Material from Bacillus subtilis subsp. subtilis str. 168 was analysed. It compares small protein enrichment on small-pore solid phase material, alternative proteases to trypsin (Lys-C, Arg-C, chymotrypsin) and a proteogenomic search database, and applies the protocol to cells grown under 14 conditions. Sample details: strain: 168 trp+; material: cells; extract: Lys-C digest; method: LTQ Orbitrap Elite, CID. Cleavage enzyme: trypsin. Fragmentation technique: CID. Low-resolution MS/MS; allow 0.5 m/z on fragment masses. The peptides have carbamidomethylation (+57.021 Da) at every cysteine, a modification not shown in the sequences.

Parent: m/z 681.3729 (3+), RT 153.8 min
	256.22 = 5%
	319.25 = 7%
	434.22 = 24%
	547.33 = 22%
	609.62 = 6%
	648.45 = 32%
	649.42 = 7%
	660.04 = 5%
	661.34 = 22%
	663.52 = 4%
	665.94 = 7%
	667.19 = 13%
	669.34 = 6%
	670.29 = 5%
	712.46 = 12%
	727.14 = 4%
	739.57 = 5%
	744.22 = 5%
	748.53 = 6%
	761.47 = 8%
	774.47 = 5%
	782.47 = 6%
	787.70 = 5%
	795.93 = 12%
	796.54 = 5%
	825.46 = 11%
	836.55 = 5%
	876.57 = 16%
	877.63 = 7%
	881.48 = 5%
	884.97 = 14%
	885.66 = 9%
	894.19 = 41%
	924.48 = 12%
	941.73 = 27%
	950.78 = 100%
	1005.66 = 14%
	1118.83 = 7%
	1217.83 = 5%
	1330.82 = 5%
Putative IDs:
* (+43.01)-VIDNNIIVLEDLTLDTAK (prob. 0.75)
Measured neutral mass: 2041.097 Da
Explained peaks: {"b2": 256.22, "y3": 319.25, "y4": 434.22, "y5": 547.33, "y11^2": 609.62, "y6": 648.45, "y6+i": 649.42, "y12^2": 665.94, "b6": 712.46, "b13-H2O^2": 739.57, "b13^2": 748.53, "y7": 761.47, "b14-H2O^2": 795.93, "b7": 825.46, "y15^2": 836.55, "y8": 876.57, "y8+i": 877.63, "y16-H2O^2": 884.97, "y16^2": 894.19, "b8": 924.48, "y17-H2O^2": 941.73, "y17^2": 950.78, "y9": 1005.66, "y10": 1118.83, "y11": 1217.83, "y12": 1330.82}